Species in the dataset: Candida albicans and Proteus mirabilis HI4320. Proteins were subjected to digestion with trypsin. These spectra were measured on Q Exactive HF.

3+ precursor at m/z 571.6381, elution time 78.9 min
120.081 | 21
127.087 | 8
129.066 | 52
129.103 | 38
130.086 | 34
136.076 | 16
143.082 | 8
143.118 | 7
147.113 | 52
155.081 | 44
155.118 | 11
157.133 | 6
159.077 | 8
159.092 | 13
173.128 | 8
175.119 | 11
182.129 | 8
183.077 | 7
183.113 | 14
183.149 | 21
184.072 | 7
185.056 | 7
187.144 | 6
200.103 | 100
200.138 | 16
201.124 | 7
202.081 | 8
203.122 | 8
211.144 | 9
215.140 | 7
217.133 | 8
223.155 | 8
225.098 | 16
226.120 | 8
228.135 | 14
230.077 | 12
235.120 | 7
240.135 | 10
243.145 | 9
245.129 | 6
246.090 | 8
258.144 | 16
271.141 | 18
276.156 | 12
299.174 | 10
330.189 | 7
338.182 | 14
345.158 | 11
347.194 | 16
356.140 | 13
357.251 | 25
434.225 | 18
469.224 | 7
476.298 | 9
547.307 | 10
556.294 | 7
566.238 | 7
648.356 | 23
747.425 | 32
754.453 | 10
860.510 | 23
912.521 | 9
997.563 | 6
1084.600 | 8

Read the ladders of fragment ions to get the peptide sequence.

Taking the precursor at m/z 571.6381 with its charge of 3+, we get a neutral mass of 1711.892 Da.

Here is the y series, read from the C-terminus and starting from water plus a proton (19.018):
y1 147.113: +128.095 = K
y2 276.156: +129.043 = E
y3 347.194: +71.038 = A
y4 434.225: +87.031 = S
y5 547.307: +113.082 = L/I
y6 648.356: +101.049 = T
y7 747.425: +99.069 = V
y8 860.510: +113.085 = L/I
y9 997.563: +137.053 = H
y10 1084.600: +87.037 = S
Gap between the last y ion and the whole peptide (MH+): 628.30 = unidentified residues

Beginning at a proton (1.007), read the b ions from the N-terminus:
b 129.066: +128.059 = a gap that could be Q, or A + G
b 200.103: +71.037 = A
b 271.141: +71.038 = A

b 271.141 plus y 1084.600 differs from the neutral mass plus two protons by 358.17 = unidentified residues

From these steps alone: [128.059 Da]AA[358.17 Da]SHLVTLSAEK. I and L are not distinguished.

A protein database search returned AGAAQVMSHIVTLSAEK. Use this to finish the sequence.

128.059 Da is AG, whose residues add up to 128.059.
358.17 Da is QVM, whose residues add up to 358.167.
The whole peptide comes to 1711.893 Da, against 1711.892 measured.

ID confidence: 99%
Fragment ions: b2 at 129.07, y1-H2O at 129.10, y1-NH3 at 130.09, internal AA at 143.08, y1 at 147.11, internal SA at 159.08, internal VT-CO at 173.13, internal VT-H2O at 183.11, internal TL-CO at 187.14, b3 at 200.10, internal QV-CO at 200.14, internal VT at 201.12, internal TL at 215.14, internal SH at 225.10, internal QV at 228.14, a4 at 243.15, y2-H2O at 258.14, b4 at 271.14, y2 at 276.16, internal AQV at 299.17, internal SHI at 338.18, y3 at 347.19, internal MSH at 356.14, y4 at 434.23, internal MSHI at 469.22, y5 at 547.31, y6 at 648.36, y7 at 747.43, y8 at 860.51, y9 at 997.56, y10 at 1084.60